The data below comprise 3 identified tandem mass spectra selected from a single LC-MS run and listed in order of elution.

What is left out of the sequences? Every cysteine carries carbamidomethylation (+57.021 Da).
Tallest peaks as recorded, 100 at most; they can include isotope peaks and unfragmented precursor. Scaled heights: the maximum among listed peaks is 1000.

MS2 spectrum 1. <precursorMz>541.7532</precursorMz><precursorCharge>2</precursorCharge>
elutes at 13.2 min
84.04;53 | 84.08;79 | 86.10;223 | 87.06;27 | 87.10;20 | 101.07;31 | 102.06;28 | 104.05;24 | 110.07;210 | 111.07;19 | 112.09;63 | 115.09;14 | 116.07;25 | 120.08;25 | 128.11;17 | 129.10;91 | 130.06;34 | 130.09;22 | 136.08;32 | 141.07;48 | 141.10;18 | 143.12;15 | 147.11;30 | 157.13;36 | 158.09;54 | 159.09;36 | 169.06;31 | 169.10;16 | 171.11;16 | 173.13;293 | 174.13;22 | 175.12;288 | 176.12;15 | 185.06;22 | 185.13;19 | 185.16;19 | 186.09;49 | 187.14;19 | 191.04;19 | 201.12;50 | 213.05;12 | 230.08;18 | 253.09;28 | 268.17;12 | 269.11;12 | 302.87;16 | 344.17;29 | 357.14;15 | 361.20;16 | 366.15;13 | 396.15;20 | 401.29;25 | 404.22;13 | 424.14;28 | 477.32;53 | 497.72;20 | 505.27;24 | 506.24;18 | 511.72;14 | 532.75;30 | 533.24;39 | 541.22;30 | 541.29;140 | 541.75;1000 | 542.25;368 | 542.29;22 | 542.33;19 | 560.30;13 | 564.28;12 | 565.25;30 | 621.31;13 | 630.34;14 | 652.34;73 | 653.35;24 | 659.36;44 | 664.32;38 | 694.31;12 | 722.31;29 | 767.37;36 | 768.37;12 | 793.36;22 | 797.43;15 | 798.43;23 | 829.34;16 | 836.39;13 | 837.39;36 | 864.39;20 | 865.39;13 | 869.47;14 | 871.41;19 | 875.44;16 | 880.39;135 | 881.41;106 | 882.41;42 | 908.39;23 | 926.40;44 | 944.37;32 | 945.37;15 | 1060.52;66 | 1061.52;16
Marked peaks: y1+ +R at 175.12, y2+ +W at 361.20, y4+ +AQ at 560.30, y5+ +V at 659.36, y8++ +NSE(+21.98) at 506.24, b2+ +AN at 186.09, b4+ +SE(+21.98) at 424.14, b7+ +VAQ at 722.31, b8+ +W at 908.39, y2-NH3+ at 344.17, y6-NH3+ at 793.36, y7-NH3+ at 880.39, y8-NH3++ at 497.72, b2-NH3+ at 169.06, a2+ at 158.09, a4+ at 396.15, a7+ at 694.31, precursor-H2O++ at 532.75, precursor-NH3++ at 533.24, precursor++ at 541.75, imm Q-NH3 at 84.04, imm N at 87.06, imm Q at 101.07, imm R-NH3 at 112.09, imm W at 159.09, y1+ isotope at 176.12, precursor++ isotope at 542.25
Matches:
  ANSEVAQWR with a sodium ion in place of a proton (+21.982 Da); the site is not settled: 90%

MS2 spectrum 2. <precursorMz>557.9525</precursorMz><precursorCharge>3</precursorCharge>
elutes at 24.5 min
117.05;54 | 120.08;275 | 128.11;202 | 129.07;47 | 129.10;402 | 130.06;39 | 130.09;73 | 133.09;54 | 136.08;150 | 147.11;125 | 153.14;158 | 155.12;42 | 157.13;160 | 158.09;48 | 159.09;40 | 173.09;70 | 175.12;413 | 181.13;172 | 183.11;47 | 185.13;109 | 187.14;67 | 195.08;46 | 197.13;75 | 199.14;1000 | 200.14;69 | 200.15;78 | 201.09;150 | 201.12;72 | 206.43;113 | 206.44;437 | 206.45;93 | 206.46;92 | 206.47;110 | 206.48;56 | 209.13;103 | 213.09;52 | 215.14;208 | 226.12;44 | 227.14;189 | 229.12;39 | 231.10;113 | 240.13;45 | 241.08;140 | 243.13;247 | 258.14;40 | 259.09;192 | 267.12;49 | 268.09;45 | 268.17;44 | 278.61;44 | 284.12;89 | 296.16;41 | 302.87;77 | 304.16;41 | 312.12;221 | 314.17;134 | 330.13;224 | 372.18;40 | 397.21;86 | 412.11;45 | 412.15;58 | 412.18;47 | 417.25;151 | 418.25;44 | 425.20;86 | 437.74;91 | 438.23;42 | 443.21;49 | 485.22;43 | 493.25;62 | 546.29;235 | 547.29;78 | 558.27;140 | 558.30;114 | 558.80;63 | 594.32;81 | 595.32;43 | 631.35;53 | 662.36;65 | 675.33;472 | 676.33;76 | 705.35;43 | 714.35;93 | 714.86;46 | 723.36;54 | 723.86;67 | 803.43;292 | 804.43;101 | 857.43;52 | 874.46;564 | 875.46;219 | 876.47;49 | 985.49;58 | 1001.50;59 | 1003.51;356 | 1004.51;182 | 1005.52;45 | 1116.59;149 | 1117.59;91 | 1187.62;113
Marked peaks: y1+ +R at 175.12, y2+ +E at 304.16, y3+ +L at 417.25, y3++ at 209.13, y4+ +E at 546.29, y5+ +E at 675.33, y6+ +K at 803.43, y7+ +A at 874.46, y7++ at 437.74, y8+ +E at 1003.51, y9+ +L at 1116.59, y10+ +A at 1187.62, y10++ at 594.32, y12++ +EE at 723.36, b2+ +(+42.01)-AL at 227.14, b4+ +EE at 485.22, y1-NH3+ at 158.09, y7-NH3+ at 857.43, y8-H2O++ at 493.25, y12-H2O++ at 714.35, a2+ at 199.14, internal AL-CO at 157.13, internal EA-CO at 173.09, internal AL at 185.13, internal AK at 200.14, internal EA at 201.09, internal LE-CO at 215.14, internal EE-CO at 231.10, internal KE-H2O at 240.13, internal EE-H2O at 241.08, internal LE at 243.13, internal KE at 258.14, internal EE at 259.09, internal EAL-H2O at 296.16, internal EEA-H2O at 312.12, internal EAL at 314.17, internal EEA at 330.13, internal LEE at 372.18, internal LEEA at 443.21, a2+ isotope at 200.15, y3+ isotope at 418.25, y7++ isotope at 438.23, y4+ isotope at 547.29, y5+ isotope at 676.33, y12-H2O++ isotope at 714.86, y12++ isotope at 723.86, y6+ isotope at 804.43, y7+ isotope at 875.46, y7+ 2nd isotope at 876.47, y8+ isotope at 1004.51, y9+ isotope at 1117.59
Matches:
  (+42.01)-ALEEALEAKEELER: 85%
  something unlisted: 15%
Elemental formula: C71H118N18O28 | Error: -0.4 ppm | Share of listed intensity explained: 64% | Bond coverage: 11 of 13 | Species: Mus musculus

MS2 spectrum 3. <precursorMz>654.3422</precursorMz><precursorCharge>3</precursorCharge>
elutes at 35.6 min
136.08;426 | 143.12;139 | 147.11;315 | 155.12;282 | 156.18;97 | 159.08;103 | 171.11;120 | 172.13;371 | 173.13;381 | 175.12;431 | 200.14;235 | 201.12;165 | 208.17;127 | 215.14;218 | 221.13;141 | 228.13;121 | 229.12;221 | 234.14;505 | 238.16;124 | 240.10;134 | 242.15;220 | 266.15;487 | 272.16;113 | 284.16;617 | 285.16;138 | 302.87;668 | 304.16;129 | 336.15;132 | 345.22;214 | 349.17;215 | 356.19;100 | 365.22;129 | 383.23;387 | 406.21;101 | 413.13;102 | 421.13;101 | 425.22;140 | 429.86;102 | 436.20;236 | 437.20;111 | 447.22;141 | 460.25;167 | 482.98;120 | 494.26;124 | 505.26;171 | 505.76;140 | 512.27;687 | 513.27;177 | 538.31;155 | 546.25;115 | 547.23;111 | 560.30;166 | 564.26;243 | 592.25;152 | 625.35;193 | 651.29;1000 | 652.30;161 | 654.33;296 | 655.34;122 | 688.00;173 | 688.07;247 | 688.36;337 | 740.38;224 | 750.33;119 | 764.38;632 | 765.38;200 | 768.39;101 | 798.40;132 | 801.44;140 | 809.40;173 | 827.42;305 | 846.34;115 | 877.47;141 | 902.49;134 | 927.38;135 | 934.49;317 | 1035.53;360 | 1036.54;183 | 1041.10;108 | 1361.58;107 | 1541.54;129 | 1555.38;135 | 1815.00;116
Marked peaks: y1+ +K at 147.11, y2+ +S at 234.14, y3+ +D at 349.17, y4+ +S at 436.20, y5+ +Q at 564.26, y6+ +S at 651.29, y7+ +L at 764.38, y8+ +L at 877.47, y9+ +G at 934.49, y10+ +T at 1035.53, b2+ +(+42.01)-LQ at 284.16, b3+ +V at 383.23, b4+ +E at 512.27, b5+ +L at 625.35, b6+ +D at 740.38, b7+ +S at 827.42, y5-H2O+ at 546.25, y5-NH3+ at 547.23, b2-H2O+ at 266.15, b3-H2O+ at 365.22, b4-H2O+ at 494.26, b7-H2O+ at 809.40, internal GL-CO at 143.12, internal TG at 159.08, internal GL at 171.11, internal VT-CO at 173.13, internal QV-CO at 200.14, internal VT at 201.12, internal QV at 228.13, internal VE at 229.12, internal TGL at 272.16, b2+ isotope at 285.16, y4+ isotope at 437.20, b4+ isotope at 513.27, y6+ isotope at 652.30, y7+ isotope at 765.38, y10+ isotope at 1036.54
Matches:
  (+42.01)-LQVELDSVTGLLSQSDSK: 85%
  something unlisted: 15%
Elemental formula: C83H141N21O33 | Error: +2.4 ppm | Share of listed intensity explained: 55% | Bond coverage: 16 of 17 | Species: Mus musculus

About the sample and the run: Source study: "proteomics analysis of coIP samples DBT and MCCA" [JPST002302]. The sample was sourced from Mus musculus. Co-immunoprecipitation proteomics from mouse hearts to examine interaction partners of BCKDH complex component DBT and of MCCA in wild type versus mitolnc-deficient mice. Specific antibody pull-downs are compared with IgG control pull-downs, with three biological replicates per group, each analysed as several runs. Experimental condition: genotype: wild type; treatment: IgG control pull-down. The proteins were cleaved with trypsin. Mass spectrometer Q Exactive, fragmentation HCD.